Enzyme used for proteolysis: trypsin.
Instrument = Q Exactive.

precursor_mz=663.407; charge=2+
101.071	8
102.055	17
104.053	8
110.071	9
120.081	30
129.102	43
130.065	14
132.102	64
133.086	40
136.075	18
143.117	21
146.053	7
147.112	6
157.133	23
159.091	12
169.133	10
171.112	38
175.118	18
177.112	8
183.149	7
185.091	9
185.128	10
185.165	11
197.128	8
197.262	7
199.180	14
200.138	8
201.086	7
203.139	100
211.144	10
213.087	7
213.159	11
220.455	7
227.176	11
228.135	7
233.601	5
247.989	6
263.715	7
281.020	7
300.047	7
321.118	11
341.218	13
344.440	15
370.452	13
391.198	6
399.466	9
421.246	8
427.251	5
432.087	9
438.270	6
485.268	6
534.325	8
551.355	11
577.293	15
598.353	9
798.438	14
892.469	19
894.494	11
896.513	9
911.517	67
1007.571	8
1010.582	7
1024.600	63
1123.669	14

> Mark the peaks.
132.102 = y1 | 203.139 = y2 | 485.268 = b4 | 598.353 = b5 | 798.438 = b7 | 911.517 = b8 | 1024.600 = b9 | 1123.669 = b10 | 185.128 = y2-18 | 894.494 = b8-17 | 1007.571 = b9-17 | 427.251 = internal-LEAL | 102.055 = imm E

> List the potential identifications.
LKENLEALLVAL
Confidence: very strong, 98%
Other contenders: none in contention